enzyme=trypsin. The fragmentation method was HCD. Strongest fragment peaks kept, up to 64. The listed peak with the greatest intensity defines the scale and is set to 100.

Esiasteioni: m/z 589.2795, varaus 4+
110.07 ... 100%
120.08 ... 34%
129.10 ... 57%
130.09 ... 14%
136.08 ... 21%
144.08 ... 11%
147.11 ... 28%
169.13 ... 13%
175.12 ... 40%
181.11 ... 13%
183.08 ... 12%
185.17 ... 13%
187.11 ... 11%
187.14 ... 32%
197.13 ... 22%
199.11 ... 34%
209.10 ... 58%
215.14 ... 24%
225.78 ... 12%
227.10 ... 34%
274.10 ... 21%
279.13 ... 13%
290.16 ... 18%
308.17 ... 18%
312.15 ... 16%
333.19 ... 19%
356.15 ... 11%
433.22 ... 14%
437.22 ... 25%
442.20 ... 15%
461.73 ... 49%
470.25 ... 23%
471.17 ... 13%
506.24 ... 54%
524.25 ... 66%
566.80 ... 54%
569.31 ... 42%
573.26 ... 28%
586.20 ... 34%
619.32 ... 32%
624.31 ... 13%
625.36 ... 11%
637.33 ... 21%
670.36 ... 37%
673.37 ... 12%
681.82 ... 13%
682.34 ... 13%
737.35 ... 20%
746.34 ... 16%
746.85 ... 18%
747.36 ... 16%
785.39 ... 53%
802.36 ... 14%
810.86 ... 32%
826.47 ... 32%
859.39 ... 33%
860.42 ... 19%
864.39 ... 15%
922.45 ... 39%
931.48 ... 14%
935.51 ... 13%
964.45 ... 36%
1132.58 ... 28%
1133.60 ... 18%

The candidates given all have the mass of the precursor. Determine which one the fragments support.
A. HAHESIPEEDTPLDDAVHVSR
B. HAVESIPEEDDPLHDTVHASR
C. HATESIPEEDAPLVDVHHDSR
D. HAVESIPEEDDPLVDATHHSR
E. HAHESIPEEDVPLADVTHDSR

B. Tally of matched b and y ions: 3 for A, 21 for B, 4 for C, 16 for D and 3 for E.

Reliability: 99%
Peak identities:
imm H: 110.07
y1: 175.12
a2: 181.11
internal-PE-CO: 199.11
b2: 209.10
internal-PE: 227.10
b3-H2O: 290.16
b3: 308.17
y3: 333.19
internal-PEE: 356.15
b4: 437.22
y8++: 461.73
y4: 470.25
internal-PEED: 471.17
b5-H2O: 506.24
b5: 524.25
y10++: 566.80
y5: 569.31
y15+++: 573.26
internal-PEEDD: 586.20
b6-H2O: 619.32
y11++: 624.31
b6: 637.33
y6: 670.36
y12++: 681.82
y13-H2O++: 737.35
y13++: 746.34
y13++ isotope: 746.85
y7: 785.39
y14-NH3++: 802.36
y14++: 810.86
y15++: 859.39
y8: 922.45
y10: 1132.58